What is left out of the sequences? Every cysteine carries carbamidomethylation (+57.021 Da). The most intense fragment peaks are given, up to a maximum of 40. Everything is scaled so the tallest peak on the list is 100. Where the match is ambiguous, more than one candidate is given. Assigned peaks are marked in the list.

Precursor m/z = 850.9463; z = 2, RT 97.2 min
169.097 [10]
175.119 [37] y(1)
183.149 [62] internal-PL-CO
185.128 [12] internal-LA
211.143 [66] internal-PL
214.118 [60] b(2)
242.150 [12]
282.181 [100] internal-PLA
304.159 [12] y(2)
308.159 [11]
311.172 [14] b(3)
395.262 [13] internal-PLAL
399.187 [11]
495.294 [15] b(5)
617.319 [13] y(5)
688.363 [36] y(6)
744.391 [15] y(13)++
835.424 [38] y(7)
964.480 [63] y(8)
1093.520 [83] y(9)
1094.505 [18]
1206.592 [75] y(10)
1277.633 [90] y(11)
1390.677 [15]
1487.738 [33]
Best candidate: VNPLALEEFAALEER
Confidence: firm
Mods: none | Formula: C76H121N19O25 | Monoisotopic mass: 1699.8781 Da | Share of listed intensity explained: 88% | Bonds covered: 11 of 14 | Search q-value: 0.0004 | Precursor neutral mass: 1699.878 Da | Residues whose order the peaks leave open: V1-N2, A11-E13

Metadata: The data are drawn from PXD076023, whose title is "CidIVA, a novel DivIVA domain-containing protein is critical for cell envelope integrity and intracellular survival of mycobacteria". Experimental condition: organism: Mycobacterium smegmatis; material: cell lysate immunoprecipitate; treatment: anti-FLAG pull-down; time: 12 h growth. Cleavage enzyme: trypsin. Fragmentation: HCD; instrument: orbitrap.